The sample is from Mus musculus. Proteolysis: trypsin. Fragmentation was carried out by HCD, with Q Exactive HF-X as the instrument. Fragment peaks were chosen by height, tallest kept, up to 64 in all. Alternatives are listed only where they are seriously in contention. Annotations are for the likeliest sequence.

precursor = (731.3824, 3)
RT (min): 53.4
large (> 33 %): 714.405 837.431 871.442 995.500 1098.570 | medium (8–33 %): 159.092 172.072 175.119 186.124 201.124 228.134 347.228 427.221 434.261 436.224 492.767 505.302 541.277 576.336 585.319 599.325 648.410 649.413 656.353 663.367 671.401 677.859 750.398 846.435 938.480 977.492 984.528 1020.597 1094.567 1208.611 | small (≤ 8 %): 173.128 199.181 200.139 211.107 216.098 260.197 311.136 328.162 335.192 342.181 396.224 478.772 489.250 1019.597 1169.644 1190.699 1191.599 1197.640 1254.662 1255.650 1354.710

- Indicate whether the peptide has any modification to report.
  No modification to report.

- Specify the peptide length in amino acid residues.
  Residues: 21.

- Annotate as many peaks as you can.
  imm(W) 159.092; internal SL-CO 173.128; internal NL-CO 200.139; internal SL 201.124; internal TN 216.098; internal NL 228.134; y2 260.197; y3 347.228; b7-H2O++ 427.221; y4 434.261; b7++ 436.224; y11-H2O++ 489.250; b8++ 492.767; y5 505.302; b9-NH3++ 541.277; y6 576.336; b4 585.319; b10++ 599.325; b5 656.353; y7 663.367; y8 750.398; y9 837.431; b7 871.442; y10 938.480; y11-H2O 977.492; b8 984.528; y11 995.500; y12 1094.567; b9 1098.570; a10 1169.644; b10 1197.640; y13 1208.611; b11 1254.662

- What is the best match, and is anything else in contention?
  WRELATNLNVGTSSSAASSLK
Certainty: confident

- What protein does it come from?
  AT-rich interactive domain-containing protein 1A (Arid1a, A2BH40), residues 1074 to 1094 (not unique: other genes encoding it, 1).

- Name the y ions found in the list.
  y2, y3, y4, y5, y6, y7, y8, y9, y10, y11, y12 and y13.

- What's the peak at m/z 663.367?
  You are looking at y7 at m/z 663.367, which corresponds to the last 7 residues (SAASSLK), charge 1+.